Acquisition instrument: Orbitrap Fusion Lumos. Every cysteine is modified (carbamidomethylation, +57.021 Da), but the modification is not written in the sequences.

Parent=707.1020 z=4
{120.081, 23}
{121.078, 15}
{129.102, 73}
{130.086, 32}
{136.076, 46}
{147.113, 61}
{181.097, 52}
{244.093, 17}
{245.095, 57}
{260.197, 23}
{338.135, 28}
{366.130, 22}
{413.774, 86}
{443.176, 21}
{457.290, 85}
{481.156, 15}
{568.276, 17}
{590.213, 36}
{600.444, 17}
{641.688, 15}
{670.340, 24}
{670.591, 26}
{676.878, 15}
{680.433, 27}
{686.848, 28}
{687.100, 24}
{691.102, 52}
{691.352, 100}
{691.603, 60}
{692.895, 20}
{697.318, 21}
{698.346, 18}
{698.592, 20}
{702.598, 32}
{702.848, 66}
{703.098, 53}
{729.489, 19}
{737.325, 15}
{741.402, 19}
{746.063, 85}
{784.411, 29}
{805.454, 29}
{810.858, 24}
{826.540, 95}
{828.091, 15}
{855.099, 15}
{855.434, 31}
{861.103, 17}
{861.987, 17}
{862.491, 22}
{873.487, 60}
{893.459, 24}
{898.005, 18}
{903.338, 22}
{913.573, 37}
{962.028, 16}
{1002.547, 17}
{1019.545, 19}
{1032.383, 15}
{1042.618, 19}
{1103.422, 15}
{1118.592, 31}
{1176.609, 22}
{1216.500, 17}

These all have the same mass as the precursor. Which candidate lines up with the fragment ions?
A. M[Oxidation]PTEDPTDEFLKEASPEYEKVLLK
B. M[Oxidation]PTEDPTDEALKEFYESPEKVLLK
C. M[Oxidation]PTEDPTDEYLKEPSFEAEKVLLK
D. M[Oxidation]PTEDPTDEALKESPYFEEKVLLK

B: M[Oxidation]PTEDPTDEALKEFYESPEKVLLK.

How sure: 99%
Explained peaks: 120.081 is immonium F; 129.102 is y1-H2O; 130.086 is y1-NH3; 136.076 is immonium Y; 147.113 is y1; 181.097 is b2-CH4SO; 245.095 is b2; 260.197 is y2; 413.774 is y7(2+); 443.176 is internal-PTED; 457.290 is y8(2+); 568.276 is internal-KEFY; 590.213 is b5; 600.444 is y5; 641.688 is y16(3+); 670.340 is y23(4+); 670.591 is y23(4+) isotope; 676.878 is y11(2+); 680.433 is internal-PEKVLL; 691.102 is p-CH4SO(4+); 691.352 is p-CH4SO(4+) isotope; 691.603 is p-CH4SO(4+) 2nd isotope; 702.598 is p-H2O(4+); 702.848 is p-NH3(4+); 703.098 is p-NH3(4+) isotope; 729.489 is y6; 737.325 is b13(2+); 741.402 is y12(2+); 746.063 is y19(3+); 784.411 is y20(3+); 805.454 is y13(2+); 810.858 is b14(2+); 826.540 is y7; 861.103 is y22(3+); 861.987 is y14(2+); 862.491 is y14(2+) isotope; 893.459 is y23(3+); 903.338 is b8; 913.573 is y8; 962.028 is y16(2+); 1019.545 is y17(2+); 1032.383 is b9; 1042.618 is y9; 1103.422 is b10; 1118.592 is y19(2+); 1216.500 is b11